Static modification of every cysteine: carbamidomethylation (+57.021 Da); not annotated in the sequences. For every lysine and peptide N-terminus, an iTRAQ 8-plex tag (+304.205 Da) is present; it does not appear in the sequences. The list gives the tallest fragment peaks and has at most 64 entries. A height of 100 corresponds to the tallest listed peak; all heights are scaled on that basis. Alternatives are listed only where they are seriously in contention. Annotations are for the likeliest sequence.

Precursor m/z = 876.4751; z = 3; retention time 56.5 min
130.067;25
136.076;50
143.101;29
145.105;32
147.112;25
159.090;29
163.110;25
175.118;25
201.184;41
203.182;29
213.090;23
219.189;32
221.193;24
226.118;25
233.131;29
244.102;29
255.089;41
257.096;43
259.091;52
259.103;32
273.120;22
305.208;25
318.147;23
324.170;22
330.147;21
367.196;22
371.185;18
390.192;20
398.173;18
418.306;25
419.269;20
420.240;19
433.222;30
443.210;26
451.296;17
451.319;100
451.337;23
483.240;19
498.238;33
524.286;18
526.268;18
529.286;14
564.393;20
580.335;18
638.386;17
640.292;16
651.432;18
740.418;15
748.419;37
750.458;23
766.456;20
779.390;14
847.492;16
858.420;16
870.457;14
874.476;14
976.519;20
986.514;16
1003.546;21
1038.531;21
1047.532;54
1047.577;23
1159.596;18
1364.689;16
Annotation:
  451.319 y1
  1003.546 y5
  418.306 b1
  748.419 b4
  847.492 b5
  976.519 b6
  1047.577 b7
  1364.689 b10
  986.514 y5-NH3
  870.457 precursor-H2O^3
  136.076 Y immonium
Best match: ISENVEAPYGFLEFFEK - fairly high, 90%
PTMs: only the fixed ones
Monoisotopic mass: 2626.3780 Da
Precursor error: +9.7 ppm
Explained intensity: 21%
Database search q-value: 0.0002
Species: Arachis hypogaea

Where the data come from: organism=Arachis hypogaea. Experimental condition: run type: fraction series; material: shell; extract: high-pH reversed-phase peptide fraction; itraq channels: mixed treatment conditions. Enzyme used for proteolysis: trypsin. What were the spectra measured on? TripleTOF 5600.